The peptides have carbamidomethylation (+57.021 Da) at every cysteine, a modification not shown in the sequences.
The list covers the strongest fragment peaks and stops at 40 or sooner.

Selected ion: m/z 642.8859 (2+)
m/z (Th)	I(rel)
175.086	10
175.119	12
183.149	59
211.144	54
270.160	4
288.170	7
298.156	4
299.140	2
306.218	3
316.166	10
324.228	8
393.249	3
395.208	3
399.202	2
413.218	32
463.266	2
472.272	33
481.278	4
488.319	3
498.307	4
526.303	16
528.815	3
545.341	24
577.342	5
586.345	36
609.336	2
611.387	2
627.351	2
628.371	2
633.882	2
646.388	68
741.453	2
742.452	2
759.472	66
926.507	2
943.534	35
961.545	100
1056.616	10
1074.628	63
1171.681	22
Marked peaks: y8 961.545, y6 646.388, y7 759.472, y9 1074.628, a2 183.149, b2 211.144, y10²⁺ 586.345, y8-H2O 943.534, y8-H2O²⁺ 472.272, PLW[+15.9949] internal 413.218, y5 545.341, y10 1171.681, b4 526.303, y1 175.119, y9-H2O 1056.616, LW[+15.9949] internal 316.166, b3 324.228, LW[+15.9949]-CO internal 288.170, y10-H2O²⁺ 577.342, y8²⁺ 481.278, a4 498.307, y9-H2O²⁺ 528.815, y4 488.319, b3-H2O 306.218, y6-H2O 628.371, y7-NH3 742.452, precursor-H2O²⁺ 633.882, PLW[+15.9949]LT internal 627.351
Top candidate: IPLW[+15.9949]LTGSLLR (90%)
Calculated mass: 1283.7602 Da; Mass error: -2.3 ppm; Intensity explained: 95%; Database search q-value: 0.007; Protein's organism: Homo sapiens; Precursor neutral mass: 1283.757 Da; Order not shown by the fragments: S8-L10

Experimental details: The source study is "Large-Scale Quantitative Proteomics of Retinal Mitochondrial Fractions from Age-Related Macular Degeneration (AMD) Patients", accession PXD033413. The specimen is from Homo sapiens. Sample conditions: material: retinal pigment epithelium, organelle-enriched fraction; clinical group: early AMD (Minnesota Grading System stage 2). The protein sample was treated with trypsin for digestion. Instrument for these spectra: Orbitrap Fusion Lumos.